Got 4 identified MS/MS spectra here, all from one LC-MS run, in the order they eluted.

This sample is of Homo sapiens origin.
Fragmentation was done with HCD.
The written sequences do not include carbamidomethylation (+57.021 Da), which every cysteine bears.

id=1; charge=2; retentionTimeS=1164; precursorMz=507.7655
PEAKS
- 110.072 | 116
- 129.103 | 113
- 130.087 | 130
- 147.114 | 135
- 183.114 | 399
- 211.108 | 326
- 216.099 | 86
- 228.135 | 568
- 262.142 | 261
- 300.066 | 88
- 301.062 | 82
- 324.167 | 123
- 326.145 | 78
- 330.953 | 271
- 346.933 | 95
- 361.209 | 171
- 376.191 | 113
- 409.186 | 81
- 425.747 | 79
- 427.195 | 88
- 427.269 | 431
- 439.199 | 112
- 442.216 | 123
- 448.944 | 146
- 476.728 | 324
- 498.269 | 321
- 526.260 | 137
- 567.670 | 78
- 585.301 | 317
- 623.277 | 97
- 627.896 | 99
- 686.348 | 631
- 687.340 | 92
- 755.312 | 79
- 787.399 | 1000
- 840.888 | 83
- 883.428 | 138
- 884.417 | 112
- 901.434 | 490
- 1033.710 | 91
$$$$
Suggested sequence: LNTTSHVDK (prob. 99%)
Explained peaks:
* 110.072 = H immonium
* 129.103 = y_1-H2O
* 130.087 = y_1-NH3
* 147.114 = y_1
* 211.108 = b_2-NH3
* 216.099 = int NT
* 228.135 = b_2
* 262.142 = y_2
* 324.167 = int SHV
* 326.145 = int TSH
* 361.209 = y_3
* 427.195 = int TTSH
* 442.216 = y_8-H2O++
* 498.269 = y_4
* 585.301 = y_5
* 686.348 = y_6
* 787.399 = y_7
* 883.428 = y_8-H2O
* 884.417 = y_8-NH3
* 901.434 = y_8

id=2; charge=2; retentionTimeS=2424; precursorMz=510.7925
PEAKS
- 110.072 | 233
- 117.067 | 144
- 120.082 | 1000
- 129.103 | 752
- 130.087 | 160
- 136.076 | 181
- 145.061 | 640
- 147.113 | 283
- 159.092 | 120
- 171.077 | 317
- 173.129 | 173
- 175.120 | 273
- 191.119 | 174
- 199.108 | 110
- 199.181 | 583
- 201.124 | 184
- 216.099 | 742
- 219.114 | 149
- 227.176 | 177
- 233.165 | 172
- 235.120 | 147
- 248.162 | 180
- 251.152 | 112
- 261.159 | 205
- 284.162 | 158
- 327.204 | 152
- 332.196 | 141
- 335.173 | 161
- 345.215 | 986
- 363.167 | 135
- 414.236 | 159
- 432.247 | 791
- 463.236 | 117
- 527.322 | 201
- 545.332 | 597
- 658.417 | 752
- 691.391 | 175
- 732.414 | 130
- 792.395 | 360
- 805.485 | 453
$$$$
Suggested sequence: SGAFLLSPTK (prob. 99%)
Explained peaks:
* 117.067 = a_2
* 120.082 = F immonium
* 129.103 = y_1-H2O
* 130.087 = y_1-NH3
* 145.061 = b_2
* 147.113 = y_1
* 173.129 = int LS-CO
* 191.119 = int AF-CO
* 199.108 = int PT
* 199.181 = int LL-CO
* 201.124 = int LS
* 216.099 = b_3
* 219.114 = int AF
* 227.176 = int LL
* 233.165 = int FL-CO
* 248.162 = y_2
* 261.159 = int FL
* 327.204 = y_3-H2O
* 332.196 = int AFL
* 335.173 = a_4
* 345.215 = y_3
* 363.167 = b_4
* 414.236 = y_4-H2O
* 432.247 = y_4
* 527.322 = y_5-H2O
* 545.332 = y_5
* 658.417 = y_6
* 805.485 = y_7

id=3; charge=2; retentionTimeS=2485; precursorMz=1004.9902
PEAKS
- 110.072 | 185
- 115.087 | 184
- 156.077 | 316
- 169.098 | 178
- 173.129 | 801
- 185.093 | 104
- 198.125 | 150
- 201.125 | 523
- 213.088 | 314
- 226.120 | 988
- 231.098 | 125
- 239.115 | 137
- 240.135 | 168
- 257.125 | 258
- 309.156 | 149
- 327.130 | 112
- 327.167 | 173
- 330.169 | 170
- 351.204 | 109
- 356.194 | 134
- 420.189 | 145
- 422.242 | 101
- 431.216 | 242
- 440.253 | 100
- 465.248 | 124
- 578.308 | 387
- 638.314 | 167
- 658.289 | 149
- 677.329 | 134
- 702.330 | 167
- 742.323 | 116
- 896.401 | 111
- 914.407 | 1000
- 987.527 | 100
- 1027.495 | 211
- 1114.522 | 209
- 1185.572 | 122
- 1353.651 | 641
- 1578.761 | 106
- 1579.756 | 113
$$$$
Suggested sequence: SLETPQPAASLPDNTMVTH (prob. 99%)
Explained peaks:
* 110.072 = H immonium
* 156.077 = y_1
* 169.098 = int PA
* 173.129 = a_2
* 185.093 = int PD-CO
* 198.125 = int PQ-CO
* 201.125 = b_2
* 213.088 = int PD
* 226.120 = int PQ
* 231.098 = int ET
* 239.115 = y_2-H2O
* 240.135 = int PAA
* 257.125 = y_2
* 309.156 = int TPQ-H2O
* 327.130 = int PDN
* 327.167 = int TPQ
* 330.169 = b_3
* 356.194 = y_3
* 431.216 = b_4
* 440.253 = int PAASL
* 465.248 = int PQPAA
* 638.314 = b_6-H2O
* 658.289 = int PDNTMV
* 677.329 = y_13++
* 702.330 = y_6
* 896.401 = y_8-H2O
* 914.407 = y_8
* 1027.495 = y_9
* 1114.522 = y_10
* 1185.572 = y_11
* 1353.651 = y_13
* 1578.761 = y_15
* 1579.756 = y_15 iso1

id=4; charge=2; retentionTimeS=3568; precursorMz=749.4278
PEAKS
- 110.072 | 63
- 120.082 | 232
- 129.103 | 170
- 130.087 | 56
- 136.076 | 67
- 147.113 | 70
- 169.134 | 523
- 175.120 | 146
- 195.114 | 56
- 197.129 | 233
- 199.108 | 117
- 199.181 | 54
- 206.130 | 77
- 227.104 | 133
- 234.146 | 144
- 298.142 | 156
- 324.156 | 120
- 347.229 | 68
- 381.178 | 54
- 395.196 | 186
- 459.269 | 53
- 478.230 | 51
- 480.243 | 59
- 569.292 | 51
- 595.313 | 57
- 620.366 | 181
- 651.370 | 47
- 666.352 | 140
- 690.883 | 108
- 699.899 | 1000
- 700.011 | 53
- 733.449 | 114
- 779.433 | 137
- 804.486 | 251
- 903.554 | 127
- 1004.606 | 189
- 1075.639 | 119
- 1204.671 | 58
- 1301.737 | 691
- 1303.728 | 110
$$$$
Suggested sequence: VPPEATVAITTALSK (prob. 90%)
Explained peaks:
* 129.103 = y_1-H2O
* 130.087 = y_1-NH3
* 147.113 = y_1
* 169.134 = a_2
* 195.114 = int PP
* 197.129 = b_2
* 199.108 = int PE-CO
* 227.104 = int PE
* 234.146 = y_2
* 298.142 = int PEA
* 324.156 = int PPE
* 347.229 = y_3
* 395.196 = int PPEA
* 569.292 = int PEATVA
* 595.313 = b_6
* 620.366 = y_6
* 651.370 = y_13++
* 699.899 = y_14++
* 733.449 = y_7
* 804.486 = y_8
* 903.554 = y_9
* 1004.606 = y_10
* 1075.639 = y_11
* 1301.737 = y_13